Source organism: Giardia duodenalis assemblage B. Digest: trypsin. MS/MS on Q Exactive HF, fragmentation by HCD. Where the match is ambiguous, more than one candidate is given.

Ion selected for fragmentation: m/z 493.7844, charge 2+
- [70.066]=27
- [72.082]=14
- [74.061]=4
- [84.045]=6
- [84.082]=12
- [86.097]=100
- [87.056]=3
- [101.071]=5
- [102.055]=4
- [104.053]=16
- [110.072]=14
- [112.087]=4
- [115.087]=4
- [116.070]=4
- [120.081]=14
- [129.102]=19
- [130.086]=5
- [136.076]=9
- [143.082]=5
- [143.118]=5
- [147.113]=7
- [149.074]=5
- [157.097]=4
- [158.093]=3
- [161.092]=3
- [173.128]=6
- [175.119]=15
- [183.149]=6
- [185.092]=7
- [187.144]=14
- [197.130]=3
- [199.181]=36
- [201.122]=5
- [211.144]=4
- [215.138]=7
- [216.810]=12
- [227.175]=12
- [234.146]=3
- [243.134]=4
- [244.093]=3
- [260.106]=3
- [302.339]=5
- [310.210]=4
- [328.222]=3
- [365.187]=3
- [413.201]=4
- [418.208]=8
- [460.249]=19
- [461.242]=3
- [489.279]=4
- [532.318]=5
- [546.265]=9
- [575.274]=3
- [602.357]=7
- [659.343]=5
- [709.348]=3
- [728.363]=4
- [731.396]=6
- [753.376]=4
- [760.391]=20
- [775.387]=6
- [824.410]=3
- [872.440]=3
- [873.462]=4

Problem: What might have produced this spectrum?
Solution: LLTIQGADR 0.99

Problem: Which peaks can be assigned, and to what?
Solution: 86.097 immonium L/I, 199.181 a2, 760.391 y7, 175.119 y1, 227.175 b2, 546.265 y5, 418.208 y4, 84.045 immonium Q-NH3, 101.071 immonium Q, 659.343 y6, 873.462 y8, 74.061 immonium T, 310.210 b3-H2O, 112.087 immonium R-NH3, 158.093 y1-NH3, 244.093 GAD internal, 328.222 b3

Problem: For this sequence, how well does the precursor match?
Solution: -1.4 ppm, based on a calculated m/z of 493.7851.